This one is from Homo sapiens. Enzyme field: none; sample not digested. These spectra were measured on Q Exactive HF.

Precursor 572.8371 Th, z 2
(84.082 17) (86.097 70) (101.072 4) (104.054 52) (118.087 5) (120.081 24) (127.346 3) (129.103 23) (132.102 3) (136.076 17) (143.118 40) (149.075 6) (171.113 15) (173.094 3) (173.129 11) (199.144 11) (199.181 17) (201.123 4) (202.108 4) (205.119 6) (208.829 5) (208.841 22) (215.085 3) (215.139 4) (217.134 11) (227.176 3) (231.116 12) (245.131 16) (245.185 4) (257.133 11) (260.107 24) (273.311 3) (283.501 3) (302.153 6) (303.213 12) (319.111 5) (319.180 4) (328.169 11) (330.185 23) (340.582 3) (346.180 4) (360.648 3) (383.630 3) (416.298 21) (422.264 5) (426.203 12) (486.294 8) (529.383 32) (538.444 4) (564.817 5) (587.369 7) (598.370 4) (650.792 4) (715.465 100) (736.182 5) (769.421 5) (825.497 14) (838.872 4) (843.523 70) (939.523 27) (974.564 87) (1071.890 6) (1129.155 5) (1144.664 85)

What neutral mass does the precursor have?
That works out to 1143.660 Da: (m/z − 1.00728) × 2.

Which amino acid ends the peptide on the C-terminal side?
Residue: lysine (K).

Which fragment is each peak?
mz,ion
303.213,y2
416.298,y3
529.383,y4
715.465,y5
843.523,y6
422.264,y6^2+
974.564,y7
171.113,b2
302.153,b3
129.103,y1-H2O
143.118,a2
1144.664,p
199.181,II-CO internal
227.176,II internal
245.131,LM internal
260.107,MQ internal
84.082,K-NH3 immonium
86.097,L/I immonium
101.072,Q immonium
104.054,M immonium

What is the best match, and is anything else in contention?
GLMQWIIRK [99%]

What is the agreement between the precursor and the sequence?
Using the theoretical m/z of 572.8366, one obtains an error of +0.9 ppm.

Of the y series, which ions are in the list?
y2, y3, y4, y5, y6 and y7.

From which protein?
Solute carrier family 28 member 3 (SLC28A3, Q9HAS3), residues 306 to 314.